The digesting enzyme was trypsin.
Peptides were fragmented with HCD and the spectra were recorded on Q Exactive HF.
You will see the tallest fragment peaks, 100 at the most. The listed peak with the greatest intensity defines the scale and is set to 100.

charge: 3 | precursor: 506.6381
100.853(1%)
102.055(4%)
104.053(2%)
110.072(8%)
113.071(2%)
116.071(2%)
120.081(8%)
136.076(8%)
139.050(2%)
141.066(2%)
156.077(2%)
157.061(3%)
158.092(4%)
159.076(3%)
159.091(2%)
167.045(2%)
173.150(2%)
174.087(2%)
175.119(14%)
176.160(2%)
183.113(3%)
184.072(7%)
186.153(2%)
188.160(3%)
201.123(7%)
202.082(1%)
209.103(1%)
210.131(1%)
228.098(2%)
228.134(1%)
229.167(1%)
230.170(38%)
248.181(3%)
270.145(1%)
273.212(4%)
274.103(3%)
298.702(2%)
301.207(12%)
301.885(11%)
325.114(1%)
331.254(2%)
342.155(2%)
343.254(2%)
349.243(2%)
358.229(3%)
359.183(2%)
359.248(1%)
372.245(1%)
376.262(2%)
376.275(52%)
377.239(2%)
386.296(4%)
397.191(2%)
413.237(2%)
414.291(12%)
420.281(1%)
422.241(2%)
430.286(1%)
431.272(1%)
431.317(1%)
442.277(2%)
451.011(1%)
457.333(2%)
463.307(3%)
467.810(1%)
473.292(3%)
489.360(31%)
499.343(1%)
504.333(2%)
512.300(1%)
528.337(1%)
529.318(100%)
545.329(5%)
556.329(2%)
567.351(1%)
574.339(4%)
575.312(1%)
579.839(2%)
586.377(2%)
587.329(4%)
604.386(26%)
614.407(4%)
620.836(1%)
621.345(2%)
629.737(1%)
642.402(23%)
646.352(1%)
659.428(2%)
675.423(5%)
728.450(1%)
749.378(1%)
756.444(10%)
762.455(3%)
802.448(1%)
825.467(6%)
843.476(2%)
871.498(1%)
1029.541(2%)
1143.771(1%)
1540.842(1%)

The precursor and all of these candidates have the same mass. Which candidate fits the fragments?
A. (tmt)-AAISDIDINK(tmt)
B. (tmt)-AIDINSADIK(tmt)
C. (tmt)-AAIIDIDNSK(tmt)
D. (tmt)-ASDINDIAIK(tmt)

B, namely (tmt)-AIDINSADIK(tmt). Per candidate, the matched b and y ions number 3 for A, 12 for B, 4 for C and 4 for D.

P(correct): 99%
Annotated peaks: 141.066 -> SA-H2O internal, 159.076 -> SA internal, 174.087 -> NS-CO internal, 184.072 -> NS-H2O internal, 202.082 -> NS internal, 228.134 -> IN internal, 230.170 -> cleaved tag, 273.212 -> a1, 274.103 -> SAD internal, 301.207 -> b1, 359.248 -> y1-NH3, 376.275 -> y1, 386.296 -> a2, 414.291 -> b2, 489.360 -> y2, 529.318 -> b3, 586.377 -> y3-H2O, 604.386 -> y3, 614.407 -> a4, 642.402 -> b4, 675.423 -> y4, 728.450 -> a5, 756.444 -> b5, 762.455 -> y5, 825.467 -> b6-H2O, 843.476 -> b6, 1029.541 -> b8